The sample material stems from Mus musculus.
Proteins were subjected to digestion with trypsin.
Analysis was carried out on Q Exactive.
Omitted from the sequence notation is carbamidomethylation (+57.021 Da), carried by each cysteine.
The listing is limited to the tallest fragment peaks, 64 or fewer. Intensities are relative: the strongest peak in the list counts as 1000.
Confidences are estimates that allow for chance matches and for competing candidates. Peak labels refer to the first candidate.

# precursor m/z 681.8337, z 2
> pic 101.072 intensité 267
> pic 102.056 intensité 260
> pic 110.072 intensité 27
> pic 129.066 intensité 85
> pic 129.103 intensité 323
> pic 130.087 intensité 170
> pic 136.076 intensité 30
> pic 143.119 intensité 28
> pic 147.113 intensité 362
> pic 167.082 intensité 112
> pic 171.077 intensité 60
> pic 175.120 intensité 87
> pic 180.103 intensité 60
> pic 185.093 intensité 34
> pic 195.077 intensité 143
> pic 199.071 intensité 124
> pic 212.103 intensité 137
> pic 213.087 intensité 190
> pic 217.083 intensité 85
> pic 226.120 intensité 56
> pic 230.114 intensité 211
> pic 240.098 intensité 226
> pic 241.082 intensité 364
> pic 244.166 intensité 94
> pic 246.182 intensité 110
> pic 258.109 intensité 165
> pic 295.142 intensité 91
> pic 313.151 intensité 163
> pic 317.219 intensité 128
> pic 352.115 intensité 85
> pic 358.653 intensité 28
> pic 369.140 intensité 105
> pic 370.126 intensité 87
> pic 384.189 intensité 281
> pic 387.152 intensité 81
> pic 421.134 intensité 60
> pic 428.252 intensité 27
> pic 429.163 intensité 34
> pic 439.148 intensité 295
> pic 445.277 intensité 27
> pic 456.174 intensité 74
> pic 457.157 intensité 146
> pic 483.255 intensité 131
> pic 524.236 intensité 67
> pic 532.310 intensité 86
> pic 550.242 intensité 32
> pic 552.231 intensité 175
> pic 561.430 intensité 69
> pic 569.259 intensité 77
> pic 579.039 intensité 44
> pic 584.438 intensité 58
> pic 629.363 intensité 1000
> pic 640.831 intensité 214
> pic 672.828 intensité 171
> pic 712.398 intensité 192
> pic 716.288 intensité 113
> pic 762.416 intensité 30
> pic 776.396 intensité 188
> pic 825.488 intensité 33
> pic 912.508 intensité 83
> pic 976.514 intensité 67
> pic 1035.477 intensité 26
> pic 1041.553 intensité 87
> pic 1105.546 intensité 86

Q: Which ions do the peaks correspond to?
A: 629.363 [y6] | 241.082 [b2-NH3] | 147.113 [y1] | 129.103 [y1-H2O] | 384.189 [int(PSQA)] | 101.072 [a1] | 102.056 [imm E] | 240.098 [b2-H2O] | 230.114 [a2] | 712.398 [y7-CH4SO] | 776.396 [y7] | 672.828 [p-H2O++] | 130.087 [y1-NH3] | 258.109 [b2] | 313.151 [int(PSQ)] | 457.157 [b4-NH3] | 483.255 [int(PSQAV)] | 317.219 [y3] | 199.071 [int(ES-H2O)] | 716.288 [b6-H2O] | 167.082 [int(PS-H2O)] | 246.182 [y2] | 369.140 [b3-H2O] | 295.142 [int(PSQ-H2O)] | 1041.553 [y10-CH4SO] | 370.126 [b3-NH3] | 532.310 [y5] | 217.083 [int(ES)] | 387.152 [b3] | 569.259 [b5-H2O] | 456.174 [b4-H2O] | 976.514 [y9] | 185.093 [int(PS)] | 825.488 [y8-CH4SO] | 428.252 [y4-NH3] | 445.277 [y4]

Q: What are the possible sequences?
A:
- QEESLM(ox)PSQAVK (secure, 99%)

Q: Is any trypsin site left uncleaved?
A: Zero missed sites.

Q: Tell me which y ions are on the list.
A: y1, y2, y3, y4, y5, y6, y7 and y9.

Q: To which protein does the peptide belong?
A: EH domain-containing protein 1 (Ehd1, Q9WVK4), residues 399 to 410.

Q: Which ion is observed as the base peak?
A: m/z 629.363 is assigned as y6, that is, the last 6 residues (PSQAVK), charge 1+.